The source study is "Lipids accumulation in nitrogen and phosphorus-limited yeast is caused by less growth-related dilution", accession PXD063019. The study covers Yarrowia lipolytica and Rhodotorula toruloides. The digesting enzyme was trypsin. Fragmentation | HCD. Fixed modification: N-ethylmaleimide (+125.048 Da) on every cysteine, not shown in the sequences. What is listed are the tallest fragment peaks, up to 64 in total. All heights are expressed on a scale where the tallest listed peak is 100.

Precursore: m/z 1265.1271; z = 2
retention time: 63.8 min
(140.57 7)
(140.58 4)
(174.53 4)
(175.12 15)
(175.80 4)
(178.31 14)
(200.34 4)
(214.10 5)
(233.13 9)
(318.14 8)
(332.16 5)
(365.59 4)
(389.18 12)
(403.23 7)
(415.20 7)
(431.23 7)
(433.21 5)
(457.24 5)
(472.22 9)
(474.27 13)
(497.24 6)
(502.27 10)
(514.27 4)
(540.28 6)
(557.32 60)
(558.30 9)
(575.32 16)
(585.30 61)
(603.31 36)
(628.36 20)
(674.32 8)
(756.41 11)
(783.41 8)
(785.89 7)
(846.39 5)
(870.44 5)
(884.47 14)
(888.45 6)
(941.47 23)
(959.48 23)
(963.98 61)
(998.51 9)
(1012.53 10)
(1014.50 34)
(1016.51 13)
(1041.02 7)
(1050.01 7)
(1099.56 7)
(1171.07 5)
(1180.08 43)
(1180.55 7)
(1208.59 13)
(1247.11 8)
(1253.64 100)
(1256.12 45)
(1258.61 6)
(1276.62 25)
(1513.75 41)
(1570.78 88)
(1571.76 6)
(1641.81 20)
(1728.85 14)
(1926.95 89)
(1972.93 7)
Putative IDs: {"LGPYATPTSAGPYPGSQQQAPWVR": "99%"}
Calculated monoisotopic mass: 2528.2448 Da
Explained intensity: 90%
Cleavages seen: 17 of 23
Protein's organism: Rhodotorula toruloides
Order not fixed by the main ion series: P3-Y4, P7-T8, P12-Y13, P14-G15, P21-V23
Peak labels: 175.12 [y_1+] | 557.32 [y_4+] | 628.36 [y_5+] | 756.41 [y_6+] | 884.47 [y_7+] | 1012.53 [y_8+] | 1099.56 [y_9+] | 1253.64 [y_11+] | 1513.75 [y_13+] | 1570.78 [y_14+] | 785.89 [y_14++] | 1641.81 [y_15+] | 1728.85 [y_16+] | 1926.95 [y_18+] | 963.98 [y_18++] | 1014.50 [y_19++] | 1050.01 [y_20++] | 1180.08 [y_22++] | 1208.59 [y_23++] | 431.23 [b_4+] | 502.27 [b_5+] | 603.31 [b_6+] | 888.45 [b_9+] | 959.48 [b_10+] | 1016.51 [b_11+] | 1276.62 [b_13+] | 1972.93 [b_20+] | 540.28 [y_4-NH3+] | 1041.02 [y_20-H2O++] | 1171.07 [y_22-H2O++] | 585.30 [b_6-H2O+] | 783.41 [b_8-H2O+] | 870.44 [b_9-H2O+] | 941.47 [b_10-H2O+] | 998.51 [b_11-H2O+] | 1258.61 [b_13-H2O+] | 403.23 [a_4+] | 474.27 [a_5+] | 575.32 [a_6+] | 1256.12 [precursor-H2O++] | 318.14 [internal-GPY] | 332.16 [internal-PYA] | 389.18 [internal-GPYA] | 415.20 [internal-GPYP] | 433.21 [internal-PYAT] | 472.22 [internal-SQQQ]